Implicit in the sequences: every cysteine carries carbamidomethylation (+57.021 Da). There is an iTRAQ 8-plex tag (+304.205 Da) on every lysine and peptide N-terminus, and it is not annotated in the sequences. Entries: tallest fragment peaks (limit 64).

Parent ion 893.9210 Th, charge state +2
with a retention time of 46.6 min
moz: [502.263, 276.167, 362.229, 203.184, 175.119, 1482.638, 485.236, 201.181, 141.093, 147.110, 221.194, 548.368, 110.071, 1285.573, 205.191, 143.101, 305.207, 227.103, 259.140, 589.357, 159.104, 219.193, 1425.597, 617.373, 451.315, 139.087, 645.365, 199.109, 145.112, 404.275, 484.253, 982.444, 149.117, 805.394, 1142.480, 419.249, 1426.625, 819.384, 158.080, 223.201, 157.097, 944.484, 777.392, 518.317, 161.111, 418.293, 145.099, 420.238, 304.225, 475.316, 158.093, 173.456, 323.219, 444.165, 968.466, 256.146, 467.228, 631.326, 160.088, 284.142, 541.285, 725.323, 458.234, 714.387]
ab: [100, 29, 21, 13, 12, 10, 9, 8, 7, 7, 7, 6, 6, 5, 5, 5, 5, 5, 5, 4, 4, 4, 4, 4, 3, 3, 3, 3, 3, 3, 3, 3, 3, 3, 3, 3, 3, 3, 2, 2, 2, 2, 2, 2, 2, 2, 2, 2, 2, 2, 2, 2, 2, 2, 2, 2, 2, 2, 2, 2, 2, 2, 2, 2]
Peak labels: 175.12 [y1 +R], 276.17 [y2 +T], 502.26 [y4 +PE], 819.38 [y7 +TTD], 982.44 [y8 +Y], 1142.48 [y9 +C], 1425.60 [y11 +PW], 362.23 [b1 +G], 645.37 [b3 +PW], 805.39 [b4 +C], 968.47 [b5 +Y], 1285.57 [b8 +TTD], 158.09 [y1-NH3], 259.14 [y2-NH3], 484.25 [y4-H2O], 485.24 [y4-NH3], 617.37 [a3], 199.11 [internal PE-CO], 227.10 [internal PE]
Match: GPWCYTTDPETR [secure]
Formula: C71[13C]7H115N20[15N]O25S
Monoisotopic mass: 1785.8299 Da
Mass error: -1.4 ppm
Intensity explained: 58%
Backbone bonds with an ion: 7 of 11
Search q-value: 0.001
Precursor neutral mass: 1785.827 Da
Stretches of unproven order: P2-W3, T6-D8, P9-E10

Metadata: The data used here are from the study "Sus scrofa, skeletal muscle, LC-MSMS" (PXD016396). Sample species: Sus scrofa domesticus. The sample: run type: fraction series; strain: Duroc x Landrace x Large White crossbred; material: longissimus dorsi skeletal muscle; multiplexed diets: control (1.31% lysine), lysine deficiency (0.83% lysine), lysine rescue, pooled reference; fraction: 12. The digest was prepared with trypsin. Instrument: Orbitrap Fusion, HCD.